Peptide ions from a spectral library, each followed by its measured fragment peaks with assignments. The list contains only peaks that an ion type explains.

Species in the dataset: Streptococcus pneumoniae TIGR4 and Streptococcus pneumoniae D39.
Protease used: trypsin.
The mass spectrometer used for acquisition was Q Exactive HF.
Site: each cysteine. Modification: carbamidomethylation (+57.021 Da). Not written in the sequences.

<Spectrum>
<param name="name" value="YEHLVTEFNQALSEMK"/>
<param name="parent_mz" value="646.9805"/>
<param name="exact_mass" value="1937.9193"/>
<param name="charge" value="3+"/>
<masses>136.075 147.113 278.154 430.168 494.226 543.252 607.313 642.323 678.357 789.379 872.409 920.439</masses>
<heights>32 31 71 75 86 58 100 53 68 31 41 36</heights>
<label>"immonium Y" "y1+" "y2+" "b3+" "y4+" "b4+" "y5+" "b5+" "y6+" "y7-NH3+" "b7+" "y8+"</label>
</Spectrum>
Match confidence: confident, 98%

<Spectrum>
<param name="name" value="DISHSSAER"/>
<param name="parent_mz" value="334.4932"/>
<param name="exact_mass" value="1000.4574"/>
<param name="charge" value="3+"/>
<masses>86.097 88.040 110.072 175.118 197.103 201.121 225.098 304.158 343.665 375.197 378.174 387.181 462.225 549.261</masses>
<heights>39 10 37 57 14 100 69 13 24 13 16 13 21 73</heights>
<label>"immonium L/I" "a1+" "immonium H" "y1+" "internal-SH-CO" "a2+" "internal-SH" "y2+" "y6++" "y3+" "y7-H2O++" "y7++" "y4+" "y5+"</label>
</Spectrum>
Match confidence: confident, 99%

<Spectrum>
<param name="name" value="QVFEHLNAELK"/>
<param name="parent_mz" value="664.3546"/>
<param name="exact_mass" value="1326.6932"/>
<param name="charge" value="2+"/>
<masses>101.072 102.055 110.072 120.081 129.103 130.086 147.112 200.140 210.123 228.134 260.196 357.189 412.733 574.320 624.282 655.833 687.404 824.461</masses>
<heights>15 17 33 61 64 62 92 100 32 31 69 19 21 33 38 21 29 22</heights>
<label>"a1+" "immonium E" "immonium H" "immonium F" "y1-H2O+" "y1-NH3+" "y1+" "a2+" "b2-H2O+" "b2+" "y2+" "b3-H2O+" "y7++" "y5+" "b5-NH3+" "parent-NH3++" "y6+" "y7+"</label>
</Spectrum>
Match confidence: confident, 99%